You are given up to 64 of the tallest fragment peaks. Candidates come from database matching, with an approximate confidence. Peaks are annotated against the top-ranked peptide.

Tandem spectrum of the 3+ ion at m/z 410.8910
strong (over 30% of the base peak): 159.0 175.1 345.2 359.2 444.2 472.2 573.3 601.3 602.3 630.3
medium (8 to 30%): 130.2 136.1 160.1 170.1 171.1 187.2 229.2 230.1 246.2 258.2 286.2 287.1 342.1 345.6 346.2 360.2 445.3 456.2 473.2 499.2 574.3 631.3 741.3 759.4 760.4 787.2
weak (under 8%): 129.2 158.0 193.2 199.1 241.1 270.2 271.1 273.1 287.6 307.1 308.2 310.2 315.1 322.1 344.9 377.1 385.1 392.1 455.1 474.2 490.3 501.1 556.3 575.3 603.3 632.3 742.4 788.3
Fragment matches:
175.1	y1 +R
246.2	y2 +A
345.2	y3 +V
444.2	y4 +V
630.3	y5 +W
759.4	y6 +E
359.2	b3 +RSD
472.2	b4 +L
601.3	b5 +E
787.2	b6 +W
158.0	y1-NH3
741.3	y6-H2O
342.1	b3-NH3
129.2	a1
159.0	immonium W
360.2	b3 13C
445.3	y4 13C
473.2	b4 13C
602.3	b5 13C
631.3	y5 13C
760.4	y6 13C
788.3	b6 13C
Proposed peptide: RSDLEWVVAR (high)
Modifications: none | Mass error: -0.4 ppm | Bond coverage: 7 of 9 | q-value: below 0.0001 | From protein: Alpha-glucosidase (Tery_4624, Q10VX8) | Species: Trichodesmium erythraeum

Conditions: The material is from Trichodesmium erythraeum IMS101. Sample details: strain: IMS101. Digest: trypsin. The mass spectrometer was Orbitrap Fusion. Fragment tolerance: 0.5 m/z.